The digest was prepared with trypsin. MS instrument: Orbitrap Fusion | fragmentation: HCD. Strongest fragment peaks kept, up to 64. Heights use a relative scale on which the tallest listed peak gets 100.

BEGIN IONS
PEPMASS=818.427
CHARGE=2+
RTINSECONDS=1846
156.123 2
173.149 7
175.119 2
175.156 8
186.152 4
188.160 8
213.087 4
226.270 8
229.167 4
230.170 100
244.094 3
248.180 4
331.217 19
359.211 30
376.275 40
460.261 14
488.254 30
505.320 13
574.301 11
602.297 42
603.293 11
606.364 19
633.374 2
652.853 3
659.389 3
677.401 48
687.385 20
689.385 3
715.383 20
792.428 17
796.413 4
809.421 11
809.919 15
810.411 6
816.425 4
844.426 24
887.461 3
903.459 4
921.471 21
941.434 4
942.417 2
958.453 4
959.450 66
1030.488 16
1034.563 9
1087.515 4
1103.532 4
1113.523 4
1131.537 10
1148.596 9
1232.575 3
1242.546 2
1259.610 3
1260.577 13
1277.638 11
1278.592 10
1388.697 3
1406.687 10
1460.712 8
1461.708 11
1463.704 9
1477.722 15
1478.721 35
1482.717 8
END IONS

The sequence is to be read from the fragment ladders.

Precursor m/z 818.427, charge 2+, neutral mass 1634.839 Da.

In the y series, reading runs from the C-terminus and begins at water plus a proton (19.018):
y1 376.275: +357.257 = K(+229.16)
y2 505.320: +129.045 = E
y3 606.364: +101.044 = T
y4 677.401: +71.037 = A
y5 792.428: +115.027 = D
y6 921.471: +129.043 = E
y7 1034.563: +113.092 = L/I
y8 1148.596: +114.033 = N
y9 1277.638: +129.042 = E
From the final y ion to the full peptide (MH+): 358.21 = E with the terminal +229.16

From a start of one proton (1.007), the b ions read from the N-terminal end:
b1 359.211: +358.204 = E with the terminal +229.16
b2 488.254: +129.043 = E
b3 602.297: +114.043 = N
b4 715.383: +113.086 = L/I
b5 844.426: +129.043 = E
b6 959.450: +115.024 = D
b7 1030.488: +71.038 = A
b8 1131.537: +101.049 = T
b9 1260.577: +129.040 = E
MH+ minus water minus the last b ion: 357.26 = K(+229.16)

So the match is [TMT6plex]-EENIEDATEK[TMT6plex], and its mass works out to 1634.840 Da. The ladders do not distinguish L from I.

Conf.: 99%
Peak labels:
ion	m/z
cleaved tag	230.17
internal EN	244.09
a1	331.22
b1	359.21
y1	376.28
a2	460.26
b2	488.25
y2	505.32
a3	574.30
b3	602.30
y3	606.36
y4-H2O	659.39
y4	677.40
a4	687.39
b4	715.38
y5	792.43
precursor-H2O^2	809.42
precursor-NH3^2	809.92
a5	816.43
b5	844.43
y6-H2O	903.46
y6	921.47
b6-H2O	941.43
b6-NH3	942.42
b6	959.45
b7	1030.49
y7	1034.56
b8-H2O	1113.52
b8	1131.54
y8	1148.60
a9	1232.58
b9	1260.58
y9	1277.64